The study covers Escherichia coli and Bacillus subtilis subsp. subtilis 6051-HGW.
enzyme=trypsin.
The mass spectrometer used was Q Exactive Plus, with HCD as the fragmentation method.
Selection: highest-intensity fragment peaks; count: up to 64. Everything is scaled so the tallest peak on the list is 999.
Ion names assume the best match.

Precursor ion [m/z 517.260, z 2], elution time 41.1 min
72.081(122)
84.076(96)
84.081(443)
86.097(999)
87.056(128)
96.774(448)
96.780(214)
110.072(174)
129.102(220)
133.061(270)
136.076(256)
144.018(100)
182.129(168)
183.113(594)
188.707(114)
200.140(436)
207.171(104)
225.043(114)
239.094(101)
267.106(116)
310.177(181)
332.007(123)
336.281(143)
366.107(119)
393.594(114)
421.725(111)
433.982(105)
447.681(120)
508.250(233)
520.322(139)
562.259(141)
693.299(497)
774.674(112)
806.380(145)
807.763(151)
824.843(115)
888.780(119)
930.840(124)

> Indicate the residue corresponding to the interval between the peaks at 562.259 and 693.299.
Gap 131.040: methionine (M), residue mass 131.040.

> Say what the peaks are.
310.18: y2
562.26: y4
693.30: y5
806.38: y6
129.10: y1-H2O
200.14: a2
508.25: parent-H2O^2
72.08: immonium V
84.08: immonium K-NH3
86.10: immonium L/I
110.07: immonium H
136.08: immonium Y

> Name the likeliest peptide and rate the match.
QVIMDHYK
Confidence: 99%

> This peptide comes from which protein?
Zinc-dependent sulfurtransferase SufU (sufU, O32163, Bacillus subtilis), residues 13 to 20.